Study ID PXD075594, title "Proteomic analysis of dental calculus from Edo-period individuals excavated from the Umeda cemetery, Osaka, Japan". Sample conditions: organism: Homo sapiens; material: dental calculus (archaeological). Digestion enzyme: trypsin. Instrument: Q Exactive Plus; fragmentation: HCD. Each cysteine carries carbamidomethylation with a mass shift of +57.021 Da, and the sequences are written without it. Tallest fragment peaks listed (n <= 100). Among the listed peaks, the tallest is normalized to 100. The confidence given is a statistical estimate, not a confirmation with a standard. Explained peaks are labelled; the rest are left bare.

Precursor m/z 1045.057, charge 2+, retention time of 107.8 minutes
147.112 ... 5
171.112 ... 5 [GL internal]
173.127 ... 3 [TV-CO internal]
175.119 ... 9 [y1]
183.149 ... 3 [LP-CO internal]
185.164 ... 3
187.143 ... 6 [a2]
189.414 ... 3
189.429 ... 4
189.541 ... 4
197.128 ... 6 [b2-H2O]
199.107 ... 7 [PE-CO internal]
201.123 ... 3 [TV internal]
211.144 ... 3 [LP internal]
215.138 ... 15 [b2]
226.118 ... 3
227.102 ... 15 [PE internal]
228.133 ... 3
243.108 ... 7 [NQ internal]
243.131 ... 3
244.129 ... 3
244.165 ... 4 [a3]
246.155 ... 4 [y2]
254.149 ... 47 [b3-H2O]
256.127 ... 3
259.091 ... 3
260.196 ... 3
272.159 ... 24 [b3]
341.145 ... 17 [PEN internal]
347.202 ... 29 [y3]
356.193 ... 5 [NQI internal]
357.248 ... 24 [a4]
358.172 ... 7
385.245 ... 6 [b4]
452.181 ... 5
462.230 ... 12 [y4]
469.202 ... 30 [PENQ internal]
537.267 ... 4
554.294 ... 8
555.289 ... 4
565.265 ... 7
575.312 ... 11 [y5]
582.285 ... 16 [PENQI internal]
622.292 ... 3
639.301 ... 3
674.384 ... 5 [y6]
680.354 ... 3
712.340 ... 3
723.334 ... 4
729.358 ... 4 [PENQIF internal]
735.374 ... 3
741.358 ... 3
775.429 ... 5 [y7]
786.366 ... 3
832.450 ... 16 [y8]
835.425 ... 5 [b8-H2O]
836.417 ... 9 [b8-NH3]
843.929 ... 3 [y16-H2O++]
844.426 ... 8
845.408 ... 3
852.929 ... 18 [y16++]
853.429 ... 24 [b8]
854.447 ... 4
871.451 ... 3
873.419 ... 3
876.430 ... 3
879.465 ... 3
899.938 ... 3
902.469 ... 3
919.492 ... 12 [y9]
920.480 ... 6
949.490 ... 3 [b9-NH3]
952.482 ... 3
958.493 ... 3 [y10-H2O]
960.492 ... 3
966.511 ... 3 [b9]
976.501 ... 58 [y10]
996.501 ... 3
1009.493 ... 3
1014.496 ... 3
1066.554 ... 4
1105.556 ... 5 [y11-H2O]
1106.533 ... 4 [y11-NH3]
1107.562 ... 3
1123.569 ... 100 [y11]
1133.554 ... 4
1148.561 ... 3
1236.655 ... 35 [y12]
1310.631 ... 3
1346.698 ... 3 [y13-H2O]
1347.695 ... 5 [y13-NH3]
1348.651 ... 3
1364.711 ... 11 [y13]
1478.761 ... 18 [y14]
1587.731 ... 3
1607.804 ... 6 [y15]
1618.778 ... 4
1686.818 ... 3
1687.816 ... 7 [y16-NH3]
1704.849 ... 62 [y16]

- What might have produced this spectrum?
  - ITGLPENQIFGSGTVLDTAR: probable

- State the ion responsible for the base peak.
  m/z 1123.569 represents y11, namely the last 11 residues (FGSGTVLDTAR), charge 1+.

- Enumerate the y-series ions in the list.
  y1, y2, y3, y4, y5, y6, y7, y8, y9, y10, y11, y12, y13, y14, y15 and y16.

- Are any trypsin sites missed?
  No site was missed.

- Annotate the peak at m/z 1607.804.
  The identity of the m/z 1607.804 peak is y15: the last 15 residues (ENQIFGSGTVLDTAR), charge 1+.